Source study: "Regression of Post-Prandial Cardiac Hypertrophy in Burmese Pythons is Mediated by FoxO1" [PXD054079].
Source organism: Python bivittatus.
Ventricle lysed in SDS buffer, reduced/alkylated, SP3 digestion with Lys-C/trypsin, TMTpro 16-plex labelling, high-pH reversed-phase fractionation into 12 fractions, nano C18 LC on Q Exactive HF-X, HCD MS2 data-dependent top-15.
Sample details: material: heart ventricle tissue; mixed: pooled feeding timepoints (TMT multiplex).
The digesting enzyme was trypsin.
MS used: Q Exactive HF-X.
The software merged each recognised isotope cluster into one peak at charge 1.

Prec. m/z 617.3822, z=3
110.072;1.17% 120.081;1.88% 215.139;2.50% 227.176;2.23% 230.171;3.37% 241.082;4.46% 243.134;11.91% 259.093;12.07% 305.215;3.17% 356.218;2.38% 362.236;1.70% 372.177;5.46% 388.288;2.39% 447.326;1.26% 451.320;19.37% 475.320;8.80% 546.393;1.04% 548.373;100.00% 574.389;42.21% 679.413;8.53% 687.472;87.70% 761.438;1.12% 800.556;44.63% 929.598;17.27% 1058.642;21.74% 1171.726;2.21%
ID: [+304.2071]-GIVLLEELMPK[+304.2071], probability 99%
Calculated mass: 1849.1244 Da
Matched intensity: 98%
Cleavages seen: 10 of 10
Measured neutral mass: 1849.125 Da
Order taken from the database: none
Ion assignments:
110.072;1.17%(n/a) 120.081;1.88%(n/a) 215.139;2.50%(internal LE-CO) 227.176;2.23%(internal LL) 230.171;3.37%(n/a) 241.082;4.46%(internal EE-H2O) 243.134;11.91%(internal LE) 259.093;12.07%(internal EE) 305.215;3.17%(tag ion) 356.218;2.38%(internal LLE) 362.236;1.70%(b1) 372.177;5.46%(internal LEE) 388.288;2.39%(n/a) 447.326;1.26%(a2) 451.320;19.37%(y1) 475.320;8.80%(b2) 546.393;1.04%(a3) 548.373;100.00%(y2) 574.389;42.21%(b3) 679.413;8.53%(y3) 687.472;87.70%(b4) 761.438;1.12%(n/a) 800.556;44.63%(b5) 929.598;17.27%(b6) 1058.642;21.74%(b7) 1171.726;2.21%(b8)